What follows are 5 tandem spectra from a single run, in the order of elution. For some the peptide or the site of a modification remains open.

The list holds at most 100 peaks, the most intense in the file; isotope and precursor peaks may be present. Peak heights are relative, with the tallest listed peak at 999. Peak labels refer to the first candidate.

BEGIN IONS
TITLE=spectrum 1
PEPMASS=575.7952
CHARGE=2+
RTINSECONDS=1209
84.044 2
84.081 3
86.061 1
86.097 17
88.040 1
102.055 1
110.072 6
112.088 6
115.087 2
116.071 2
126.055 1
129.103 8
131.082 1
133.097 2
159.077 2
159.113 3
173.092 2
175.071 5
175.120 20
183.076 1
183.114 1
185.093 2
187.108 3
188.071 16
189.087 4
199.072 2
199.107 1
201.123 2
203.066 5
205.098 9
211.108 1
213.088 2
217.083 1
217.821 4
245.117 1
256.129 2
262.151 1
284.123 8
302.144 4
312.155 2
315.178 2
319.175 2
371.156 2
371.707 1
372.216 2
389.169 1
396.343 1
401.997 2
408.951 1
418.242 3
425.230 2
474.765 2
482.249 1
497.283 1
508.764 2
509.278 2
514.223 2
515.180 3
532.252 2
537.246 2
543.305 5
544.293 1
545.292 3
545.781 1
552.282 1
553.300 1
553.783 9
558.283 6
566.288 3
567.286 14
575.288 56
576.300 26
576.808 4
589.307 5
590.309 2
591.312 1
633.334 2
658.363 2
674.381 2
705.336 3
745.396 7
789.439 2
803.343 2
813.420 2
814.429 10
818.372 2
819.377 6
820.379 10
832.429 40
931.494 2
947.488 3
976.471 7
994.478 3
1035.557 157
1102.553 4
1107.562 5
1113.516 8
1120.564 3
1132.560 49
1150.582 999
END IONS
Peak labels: y1 +R at 175.120 | y2 +S at 262.151 | y3 +G at 319.175 | y4 +V at 418.242 | y8(2+) at 425.230 | y9(2+) +V at 474.765 | y10 +S at 1035.557 | b2 +DS at 203.066 | b4 +VS at 389.169 | b8 at 832.429 | b10 +GS at 976.471 | y3-NH3 at 302.144 | y6-NH3 at 658.363 | y7-NH3 at 745.396 | y9-NH3 at 931.494 | y10-H2O(2+) at 509.278 | b3-H2O at 284.123 | b4-H2O at 371.156 | a1 at 88.040 | a2 at 175.071 | precursor-NH3(2+) at 567.286 | precursor at 1150.582 | Imm-R-NH3 at 112.088
Peptide: DSVSSRTVGSR 0.80
Neutral mass: 1149.576 Da

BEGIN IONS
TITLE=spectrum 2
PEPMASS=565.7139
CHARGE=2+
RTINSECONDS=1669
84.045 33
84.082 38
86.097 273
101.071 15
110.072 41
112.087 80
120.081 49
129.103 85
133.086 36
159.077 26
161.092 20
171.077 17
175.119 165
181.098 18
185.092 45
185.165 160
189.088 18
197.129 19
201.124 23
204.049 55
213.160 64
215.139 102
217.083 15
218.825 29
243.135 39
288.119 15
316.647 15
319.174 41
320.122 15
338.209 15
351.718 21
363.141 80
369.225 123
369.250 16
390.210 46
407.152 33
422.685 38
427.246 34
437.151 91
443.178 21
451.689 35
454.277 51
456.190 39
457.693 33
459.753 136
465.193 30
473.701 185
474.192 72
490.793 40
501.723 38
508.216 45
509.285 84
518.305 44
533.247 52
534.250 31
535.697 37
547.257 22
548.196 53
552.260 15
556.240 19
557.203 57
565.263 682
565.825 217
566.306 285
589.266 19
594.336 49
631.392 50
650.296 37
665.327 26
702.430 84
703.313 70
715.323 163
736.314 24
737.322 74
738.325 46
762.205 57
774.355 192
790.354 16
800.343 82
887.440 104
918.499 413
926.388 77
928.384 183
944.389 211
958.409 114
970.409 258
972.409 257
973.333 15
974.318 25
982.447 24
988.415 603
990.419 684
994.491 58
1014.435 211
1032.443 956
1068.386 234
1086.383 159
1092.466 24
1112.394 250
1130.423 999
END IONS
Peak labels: none made
Peptide: no confident match
Neutral mass: 1129.413 Da

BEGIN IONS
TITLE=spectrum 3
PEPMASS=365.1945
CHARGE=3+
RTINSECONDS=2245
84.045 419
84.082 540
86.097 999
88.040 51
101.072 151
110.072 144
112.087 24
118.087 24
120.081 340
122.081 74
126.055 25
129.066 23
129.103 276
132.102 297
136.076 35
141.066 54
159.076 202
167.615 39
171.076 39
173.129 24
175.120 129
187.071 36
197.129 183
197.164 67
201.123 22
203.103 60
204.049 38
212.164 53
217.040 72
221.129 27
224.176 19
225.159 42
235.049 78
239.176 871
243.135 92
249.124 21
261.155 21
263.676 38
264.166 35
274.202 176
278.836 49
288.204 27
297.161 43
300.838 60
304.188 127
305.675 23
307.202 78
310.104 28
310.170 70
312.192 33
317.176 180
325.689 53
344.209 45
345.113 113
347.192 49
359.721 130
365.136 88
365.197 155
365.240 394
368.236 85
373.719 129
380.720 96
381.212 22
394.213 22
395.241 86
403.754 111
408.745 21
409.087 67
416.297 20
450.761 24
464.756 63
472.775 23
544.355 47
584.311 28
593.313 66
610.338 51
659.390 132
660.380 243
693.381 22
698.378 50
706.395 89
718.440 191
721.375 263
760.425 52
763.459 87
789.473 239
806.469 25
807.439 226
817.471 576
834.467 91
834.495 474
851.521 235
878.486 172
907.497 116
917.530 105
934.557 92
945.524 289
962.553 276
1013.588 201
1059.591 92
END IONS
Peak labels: y1 +R at 175.120 | y2 +I at 288.204 | y3 +K at 416.297 | y4 +Q at 544.355 | y5 +D at 659.390 | y6 +T at 760.425 | y6(2+) at 380.720 | y7 +F at 907.497 | b2 +DA at 187.071 | y4-NH3(2+) at 264.166 | a1 at 88.040 | a2 at 159.076 | Imm-Q-NH3 at 84.045 | Imm-K-NH3 at 84.082 | Imm-L/I at 86.097 | Imm-Q at 101.072 | Imm-R-NH3 at 112.087 | Imm-F at 120.081
Peptide: DAFTDQKIR 0.85
Modifications: none
Formula: C47H76N14O16
Precursor error: +4.8 ppm
Bond coverage: 7 of 8
Neutral mass: 1092.562 Da

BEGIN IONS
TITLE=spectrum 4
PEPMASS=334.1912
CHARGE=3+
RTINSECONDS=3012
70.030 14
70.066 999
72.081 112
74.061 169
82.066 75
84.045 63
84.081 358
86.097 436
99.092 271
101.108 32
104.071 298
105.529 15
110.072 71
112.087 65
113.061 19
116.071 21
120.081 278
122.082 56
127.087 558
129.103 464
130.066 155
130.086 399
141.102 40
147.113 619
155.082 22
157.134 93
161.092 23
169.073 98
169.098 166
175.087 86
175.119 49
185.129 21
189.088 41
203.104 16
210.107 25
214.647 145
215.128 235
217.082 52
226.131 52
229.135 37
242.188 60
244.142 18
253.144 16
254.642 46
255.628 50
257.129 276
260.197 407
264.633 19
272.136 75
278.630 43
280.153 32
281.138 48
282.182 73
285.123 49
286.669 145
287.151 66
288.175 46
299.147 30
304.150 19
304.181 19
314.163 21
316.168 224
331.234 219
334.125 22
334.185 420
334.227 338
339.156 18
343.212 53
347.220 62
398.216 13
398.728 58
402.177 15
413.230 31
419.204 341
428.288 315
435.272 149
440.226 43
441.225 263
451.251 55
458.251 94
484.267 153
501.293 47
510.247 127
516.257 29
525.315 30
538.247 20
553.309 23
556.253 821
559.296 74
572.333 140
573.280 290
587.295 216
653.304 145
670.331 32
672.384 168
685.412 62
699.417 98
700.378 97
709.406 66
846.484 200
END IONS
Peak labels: none made
Peptide: no reliable match
Neutral mass: 999.552 Da

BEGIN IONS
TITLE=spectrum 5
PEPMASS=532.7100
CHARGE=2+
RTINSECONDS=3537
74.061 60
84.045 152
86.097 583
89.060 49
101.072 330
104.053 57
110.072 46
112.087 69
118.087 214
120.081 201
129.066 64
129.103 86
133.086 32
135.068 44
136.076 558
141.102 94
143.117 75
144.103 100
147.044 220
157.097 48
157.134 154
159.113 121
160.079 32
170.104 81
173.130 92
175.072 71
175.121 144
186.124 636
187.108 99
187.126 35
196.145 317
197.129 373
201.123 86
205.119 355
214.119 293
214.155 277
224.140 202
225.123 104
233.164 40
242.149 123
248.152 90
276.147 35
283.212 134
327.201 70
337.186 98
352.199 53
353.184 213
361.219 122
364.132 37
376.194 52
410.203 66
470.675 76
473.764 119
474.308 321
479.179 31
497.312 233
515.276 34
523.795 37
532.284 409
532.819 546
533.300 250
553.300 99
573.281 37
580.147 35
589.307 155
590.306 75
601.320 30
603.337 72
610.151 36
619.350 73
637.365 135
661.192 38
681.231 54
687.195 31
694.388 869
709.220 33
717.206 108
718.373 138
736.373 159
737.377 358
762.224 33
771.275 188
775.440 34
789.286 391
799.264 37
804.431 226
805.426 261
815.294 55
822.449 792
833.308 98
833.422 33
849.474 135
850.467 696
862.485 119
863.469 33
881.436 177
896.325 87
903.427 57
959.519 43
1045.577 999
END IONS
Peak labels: none made
Peptide: none found
Neutral mass: 1063.405 Da

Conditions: Taxonomy: Homo sapiens. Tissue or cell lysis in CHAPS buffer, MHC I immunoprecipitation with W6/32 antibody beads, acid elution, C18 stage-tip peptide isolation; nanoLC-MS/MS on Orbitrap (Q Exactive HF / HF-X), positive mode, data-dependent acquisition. The peptides were analyzed without enzymatic digestion.